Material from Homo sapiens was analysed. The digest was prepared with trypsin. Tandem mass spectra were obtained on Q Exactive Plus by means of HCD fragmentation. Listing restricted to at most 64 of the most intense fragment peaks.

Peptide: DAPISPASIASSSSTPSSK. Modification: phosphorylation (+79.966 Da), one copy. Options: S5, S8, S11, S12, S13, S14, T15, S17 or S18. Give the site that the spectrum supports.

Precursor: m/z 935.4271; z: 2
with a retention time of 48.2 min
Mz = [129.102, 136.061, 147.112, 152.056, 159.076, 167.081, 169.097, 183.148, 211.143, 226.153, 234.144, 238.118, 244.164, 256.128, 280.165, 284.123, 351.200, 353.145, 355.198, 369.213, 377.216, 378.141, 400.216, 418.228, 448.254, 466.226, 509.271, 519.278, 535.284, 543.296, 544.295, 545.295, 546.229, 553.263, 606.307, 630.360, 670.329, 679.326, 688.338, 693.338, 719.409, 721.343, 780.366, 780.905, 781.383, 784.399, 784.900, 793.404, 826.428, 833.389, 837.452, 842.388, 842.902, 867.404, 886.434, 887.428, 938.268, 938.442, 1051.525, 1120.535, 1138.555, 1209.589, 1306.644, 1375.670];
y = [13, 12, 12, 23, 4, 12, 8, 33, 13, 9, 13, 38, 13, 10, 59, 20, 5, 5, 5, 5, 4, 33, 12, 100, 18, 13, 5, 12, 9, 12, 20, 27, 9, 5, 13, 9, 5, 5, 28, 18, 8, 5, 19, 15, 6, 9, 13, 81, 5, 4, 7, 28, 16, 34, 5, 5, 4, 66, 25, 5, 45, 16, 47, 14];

The modified site is S5, giving DAPIS(ph)PASIASSSSTPSSK. The observation of y12 at 1138.555, y13 at 1209.589 and y14 at 1306.644 is consistent with S5 and inconsistent with S8. A fit to y10 at 938.442, y12 at 1138.555 and y14 at 1306.644 is obtained with S5 and not with S11. Localization to S5 is in line with y10 at 938.442, y12 at 1138.555 and y14 at 1306.644; localization to S12 is not.

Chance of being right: 99%
Fragment assignments:
129.102	y1-H2O
147.112	y1
159.076	a2
169.097	AP internal
183.148	PI-CO internal
211.143	PI internal
234.144	y2
256.128	a3
284.123	b3
369.213	PASI internal
378.141	PIS(ph) internal
400.216	y4-H2O
418.228	y4
466.226	b5-H3PO4
519.278	y5
546.229	PIS(ph)PA internal
606.307	y6
688.338	y15-H3PO4++
693.338	y7
721.343	b8-H3PO4
780.366	y8
793.404	y17-H3PO4++
833.389	y17-H2O++
842.388	y17++
867.404	y9
886.434	precursor-H3PO4++
938.442	y10
1051.525	y11
1120.535	y12-H2O
1138.555	y12
1209.589	y13
1306.644	y14
1375.670	y15-H3PO4